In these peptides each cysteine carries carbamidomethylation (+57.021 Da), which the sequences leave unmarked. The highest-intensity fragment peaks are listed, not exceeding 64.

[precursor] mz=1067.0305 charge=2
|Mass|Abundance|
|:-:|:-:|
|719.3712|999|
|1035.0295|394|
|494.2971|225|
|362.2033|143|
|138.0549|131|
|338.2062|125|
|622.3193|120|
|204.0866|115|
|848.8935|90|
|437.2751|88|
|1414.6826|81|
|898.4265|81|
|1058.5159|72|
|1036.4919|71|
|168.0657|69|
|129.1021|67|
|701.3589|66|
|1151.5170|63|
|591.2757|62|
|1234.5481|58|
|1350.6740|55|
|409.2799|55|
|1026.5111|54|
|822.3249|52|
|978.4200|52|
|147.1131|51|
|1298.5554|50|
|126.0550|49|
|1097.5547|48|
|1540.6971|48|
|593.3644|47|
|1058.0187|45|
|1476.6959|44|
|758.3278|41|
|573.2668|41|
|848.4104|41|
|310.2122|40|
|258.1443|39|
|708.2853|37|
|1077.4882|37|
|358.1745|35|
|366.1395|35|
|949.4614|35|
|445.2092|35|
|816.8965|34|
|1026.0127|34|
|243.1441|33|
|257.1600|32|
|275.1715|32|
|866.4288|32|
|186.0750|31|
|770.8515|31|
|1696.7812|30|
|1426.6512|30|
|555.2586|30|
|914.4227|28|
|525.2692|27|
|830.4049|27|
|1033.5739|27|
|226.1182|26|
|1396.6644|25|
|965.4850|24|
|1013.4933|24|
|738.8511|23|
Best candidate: (-17.03)-QLIVGVNKM(+15.99)DSTEPPYSQK - secure, 99%
Elemental formula: C93H149N23O32S | Precursor mass error: +0.2 ppm | Explained intensity: 78% | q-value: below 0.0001 | Protein match: Elongation factor 1-alpha 1 (Eef1a1, P10126) | Precursor neutral mass: 2132.046 Da | Order taken from the database: Q1-I3
Fragment ions: y1 (147.11), y2 (275.17), y3 (362.20), y4 (525.27), y5 (622.32), y6 (719.37), y7 (848.41), y8 (949.46), y9 (1036.49), y10 (1151.52), y11 (1298.56), y12 (1426.65), y13 (1540.70), y13++ (770.85), y15 (1696.78), y15++ (848.89), y16++ (898.43), b3 (338.21), b4 (437.28), b5 (494.30), b6 (593.36), b10 (1097.55), b13 (1414.68), y1-H2O (129.10), y2-H2O (257.16), y2-NH3 (258.14), y6-H2O (701.36), y7-H2O (830.40), y13-CH4SO (1476.70), y13-CH4SO++ (738.85), y15-CH4SO++ (816.90), y16-CH4SO++ (866.43), b13-H2O (1396.66), a3 (310.21), a4 (409.28), precursor-CH4SO++ (1035.03), precursor-H2O++ (1058.02), precursor-NH3++ (1058.52), int(NK) (243.14), int(PPY) (358.17), int(PPYS) (445.21), int(PPYSQ) (573.27)

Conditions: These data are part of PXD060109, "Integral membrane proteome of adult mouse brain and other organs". The sample was obtained from Mus musculus. Recorded for this sample: genotype: wild type; material: lung; extract: integral membrane fraction (carbonate-extracted); time: adult. The peptides result from digestion with trypsin.